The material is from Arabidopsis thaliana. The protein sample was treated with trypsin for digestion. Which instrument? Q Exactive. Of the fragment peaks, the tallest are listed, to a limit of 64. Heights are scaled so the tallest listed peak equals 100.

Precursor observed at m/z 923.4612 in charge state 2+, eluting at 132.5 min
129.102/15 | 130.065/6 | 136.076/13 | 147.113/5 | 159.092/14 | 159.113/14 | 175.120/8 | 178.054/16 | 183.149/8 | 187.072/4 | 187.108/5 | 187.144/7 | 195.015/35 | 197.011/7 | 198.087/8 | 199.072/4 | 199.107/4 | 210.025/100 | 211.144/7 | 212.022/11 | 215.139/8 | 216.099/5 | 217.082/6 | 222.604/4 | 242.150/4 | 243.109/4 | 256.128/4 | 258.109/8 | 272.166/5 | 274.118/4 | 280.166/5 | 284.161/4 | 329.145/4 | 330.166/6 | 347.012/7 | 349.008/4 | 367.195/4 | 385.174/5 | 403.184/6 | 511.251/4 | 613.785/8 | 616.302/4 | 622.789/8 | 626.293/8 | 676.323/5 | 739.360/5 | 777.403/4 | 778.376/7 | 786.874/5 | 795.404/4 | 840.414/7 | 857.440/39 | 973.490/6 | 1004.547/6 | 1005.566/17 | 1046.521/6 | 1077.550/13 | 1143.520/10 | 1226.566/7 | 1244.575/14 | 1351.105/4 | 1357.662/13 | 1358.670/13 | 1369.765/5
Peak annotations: imm. W = 159.092 | b2 = 274.118 | b10-H2O++ = 613.785 | b4 = 616.302 | b10++ = 622.789 | b13-NH3++ = 778.376 | b13++ = 786.874 | b9 = 1143.520 | b10-H2O = 1226.566 | b10 = 1244.575 | b11 = 1357.662 | b11 isotope = 1358.670
Potential peptides: {"SWWRPTEAETIQSAIA": "high, 90%"}
Mods: none | Precursor error: +1.2 ppm | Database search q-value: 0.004 | Neutral mass: 1844.908 Da | Residues the ladder does not order: S1-W2, W3-R4, P5-E9, Q12-S13, A14-A16